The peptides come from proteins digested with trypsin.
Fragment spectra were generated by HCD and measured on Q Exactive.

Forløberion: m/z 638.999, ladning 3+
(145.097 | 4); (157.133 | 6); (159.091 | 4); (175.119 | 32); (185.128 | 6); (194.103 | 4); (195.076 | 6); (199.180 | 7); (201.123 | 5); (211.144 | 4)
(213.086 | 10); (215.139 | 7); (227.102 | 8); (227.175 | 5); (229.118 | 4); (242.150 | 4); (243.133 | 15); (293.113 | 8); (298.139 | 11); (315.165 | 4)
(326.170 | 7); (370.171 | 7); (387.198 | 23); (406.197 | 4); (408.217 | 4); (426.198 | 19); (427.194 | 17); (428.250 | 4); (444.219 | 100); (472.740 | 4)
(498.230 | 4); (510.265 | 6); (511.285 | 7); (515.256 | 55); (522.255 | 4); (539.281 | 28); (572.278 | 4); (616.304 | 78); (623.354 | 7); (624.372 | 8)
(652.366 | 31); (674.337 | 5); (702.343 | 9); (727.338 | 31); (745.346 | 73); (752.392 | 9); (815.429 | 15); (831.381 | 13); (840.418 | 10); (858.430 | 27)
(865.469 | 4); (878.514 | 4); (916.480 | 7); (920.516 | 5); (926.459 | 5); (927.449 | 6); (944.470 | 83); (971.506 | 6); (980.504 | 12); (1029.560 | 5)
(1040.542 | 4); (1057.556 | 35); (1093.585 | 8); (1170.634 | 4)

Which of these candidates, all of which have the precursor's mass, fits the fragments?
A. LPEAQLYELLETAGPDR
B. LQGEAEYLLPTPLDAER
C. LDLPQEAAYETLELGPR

Answer: A, LPEAQLYELLETAGPDR. The counts of b and y ions that match are 16 for A, 2 for B and 3 for C.

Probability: 99%
Assignments: 175.12 (y1) | 194.10 (y3++) | 199.18 (int. LL-CO) | 211.14 (b2) | 213.09 (int. PD) | 215.14 (int. EL-CO) | 227.10 (int. PE) | 227.18 (int. LL) | 242.15 (int. QL) | 243.13 (int. EL) | 293.11 (int. YE) | 298.14 (int. PEA) | 370.17 (y3-NH3) | 387.20 (y3) | 406.20 (int. LYE) | 426.20 (int. PEAQ) | 427.19 (y4-NH3) | 444.22 (y4) | 498.23 (y5-NH3) | 511.29 (a5) | 515.26 (y5) | 522.26 (b5-NH3) | 539.28 (b5) | 616.30 (y6) | 624.37 (a6) | 652.37 (b6) | 702.34 (int. PEAQLY) | 727.34 (y7-H2O) | 745.35 (y7) | 815.43 (b7) | 840.42 (y8-H2O) | 858.43 (y8) | 916.48 (a8) | 926.46 (b8-H2O) | 927.45 (b8-NH3) | 944.47 (b8) | 971.51 (y9) | 1029.56 (a9) | 1057.56 (b9) | 1170.63 (b10)